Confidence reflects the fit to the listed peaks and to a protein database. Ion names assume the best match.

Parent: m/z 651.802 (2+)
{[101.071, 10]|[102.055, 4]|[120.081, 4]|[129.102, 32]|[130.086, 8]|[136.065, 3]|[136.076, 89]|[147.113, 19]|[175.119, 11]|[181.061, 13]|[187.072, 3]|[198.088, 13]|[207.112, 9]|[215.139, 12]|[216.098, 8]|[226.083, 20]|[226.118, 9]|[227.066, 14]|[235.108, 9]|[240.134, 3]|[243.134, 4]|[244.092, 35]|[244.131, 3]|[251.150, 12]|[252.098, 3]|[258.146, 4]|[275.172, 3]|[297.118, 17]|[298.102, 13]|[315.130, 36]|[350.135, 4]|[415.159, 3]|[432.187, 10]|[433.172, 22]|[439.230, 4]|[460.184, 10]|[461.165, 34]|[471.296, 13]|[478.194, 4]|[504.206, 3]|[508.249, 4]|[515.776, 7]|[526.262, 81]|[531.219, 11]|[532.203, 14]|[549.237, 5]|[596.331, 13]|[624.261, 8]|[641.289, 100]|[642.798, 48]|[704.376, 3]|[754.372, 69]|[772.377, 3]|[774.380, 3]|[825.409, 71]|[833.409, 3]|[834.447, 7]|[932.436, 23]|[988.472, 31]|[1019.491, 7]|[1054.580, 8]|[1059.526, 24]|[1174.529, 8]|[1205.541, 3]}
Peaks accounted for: y1 175.119 | y3 439.230 | y4 526.262 | y5 641.289 | y6 754.372 | y7 825.409 | y8 988.472 | y10 1174.529 | b2 244.092 | b3 315.130 | b4 478.194 | y4-18 508.249 | y5-17 624.261 | b2-18 226.083 | b2-17 227.066 | b3-18 297.118 | b3-17 298.102 | b4-18 460.184 | b4-17 461.165 | b5-18 531.219 | b5-17 532.203 | a1 101.071 | a2 216.098 | precursor-18^2 642.798 | int(DA) 187.072 | int(AY-28) 207.112 | int(AY) 235.108 | int(DAY) 350.135 | immonium Y 136.076
First choice: QDAYAIN[Deamidated]SYTR
ID confidence: secure, 99%
Modified residues: deamidation on N7 | Formula: C56H83N15O21 | Monoisotopic mass: 1301.5888 Da | Bond coverage: 9 of 10 | Measured neutral mass: 1301.589 Da

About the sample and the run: The material is from Homo sapiens. Sample details: method: Q Exactive, LC-MS/MS. Precursors were fragmented using HCD.